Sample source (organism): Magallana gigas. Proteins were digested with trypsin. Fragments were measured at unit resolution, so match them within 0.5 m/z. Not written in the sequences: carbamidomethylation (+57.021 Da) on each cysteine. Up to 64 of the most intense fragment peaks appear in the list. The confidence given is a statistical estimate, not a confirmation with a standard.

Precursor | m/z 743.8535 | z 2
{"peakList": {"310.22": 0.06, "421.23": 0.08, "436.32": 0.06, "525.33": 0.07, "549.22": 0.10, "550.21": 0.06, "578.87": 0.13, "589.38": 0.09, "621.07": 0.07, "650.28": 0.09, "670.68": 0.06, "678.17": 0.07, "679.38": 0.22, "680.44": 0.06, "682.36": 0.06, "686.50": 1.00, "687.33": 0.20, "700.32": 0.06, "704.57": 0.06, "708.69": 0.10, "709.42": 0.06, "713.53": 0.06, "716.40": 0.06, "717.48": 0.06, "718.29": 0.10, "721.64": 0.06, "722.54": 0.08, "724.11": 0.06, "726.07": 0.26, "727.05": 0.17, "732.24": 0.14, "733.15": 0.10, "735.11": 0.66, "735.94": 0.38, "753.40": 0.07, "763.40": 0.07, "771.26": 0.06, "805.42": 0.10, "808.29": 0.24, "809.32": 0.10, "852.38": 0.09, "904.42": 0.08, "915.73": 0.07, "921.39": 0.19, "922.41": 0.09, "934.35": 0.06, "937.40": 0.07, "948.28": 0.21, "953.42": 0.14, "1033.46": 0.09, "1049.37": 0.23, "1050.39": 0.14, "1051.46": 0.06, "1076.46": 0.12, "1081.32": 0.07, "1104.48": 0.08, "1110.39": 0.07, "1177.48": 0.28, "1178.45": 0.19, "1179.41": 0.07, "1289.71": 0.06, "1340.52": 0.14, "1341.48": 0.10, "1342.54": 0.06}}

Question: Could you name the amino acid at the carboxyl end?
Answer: K = lysine.

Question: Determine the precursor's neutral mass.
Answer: Computed: 1485.692 Da. Method: (m/z − 1.00728) × 2.

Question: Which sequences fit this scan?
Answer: DMFREELQQYK, probability 0.99

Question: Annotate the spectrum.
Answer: 310.22 is y2+, 421.23 is y3-NH3+, 549.22 is y4-NH3+, 550.21 is b4+, 589.38 is b9++, 679.38 is y5+, 680.44 is y5+ isotope, 686.50 is y10++, 735.11 is precursor-H2O++, 808.29 is b6+ or y6+, 904.42 is b7-NH3+, 921.39 is b7+, 922.41 is b7+ isotope, 937.40 is y7+, 1049.37 is b8+, 1050.39 is b8+ isotope, 1076.46 is y8-NH3+, 1177.48 is b9+, 1178.45 is b9+ isotope, 1340.52 is b10+, 1341.48 is b10+ isotope